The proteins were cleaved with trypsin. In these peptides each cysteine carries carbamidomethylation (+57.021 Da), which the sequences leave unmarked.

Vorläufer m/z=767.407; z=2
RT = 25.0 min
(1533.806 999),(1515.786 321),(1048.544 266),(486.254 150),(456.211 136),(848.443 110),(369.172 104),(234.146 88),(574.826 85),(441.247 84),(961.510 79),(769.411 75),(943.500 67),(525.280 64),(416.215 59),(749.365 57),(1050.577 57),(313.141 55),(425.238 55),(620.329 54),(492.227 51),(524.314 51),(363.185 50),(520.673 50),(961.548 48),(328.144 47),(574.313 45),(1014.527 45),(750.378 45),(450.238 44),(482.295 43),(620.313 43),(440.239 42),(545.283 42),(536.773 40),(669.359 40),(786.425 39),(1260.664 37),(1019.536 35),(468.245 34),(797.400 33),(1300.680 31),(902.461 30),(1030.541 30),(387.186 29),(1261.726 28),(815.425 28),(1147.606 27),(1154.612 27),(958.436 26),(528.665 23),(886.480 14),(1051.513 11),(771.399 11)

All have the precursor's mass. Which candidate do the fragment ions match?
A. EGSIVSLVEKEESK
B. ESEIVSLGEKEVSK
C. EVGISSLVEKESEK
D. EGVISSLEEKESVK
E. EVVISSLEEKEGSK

Select A (EGSIVSLVEKEESK). Matched b and y ions: 13 for A, 4 for B, 8 for C, 6 for D and 2 for E.

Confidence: 0.99
Fragment assignments: 234.146 is y2; 363.185 is y3; 369.172 is b4-H2O; 387.186 is b4; 416.215 is y7-NH3 2+; 468.245 is b5-H2O; 486.254 is b5; 492.227 is y4; 574.313 is y10 2+; 620.329 is y5; 749.365 is y6; 848.443 is y7; 943.500 is y8-H2O; 961.510 is y8; 1030.541 is y9-H2O; 1048.544 is y9; 1147.606 is y10; 1154.612 is b11-NH3; 1300.680 is b12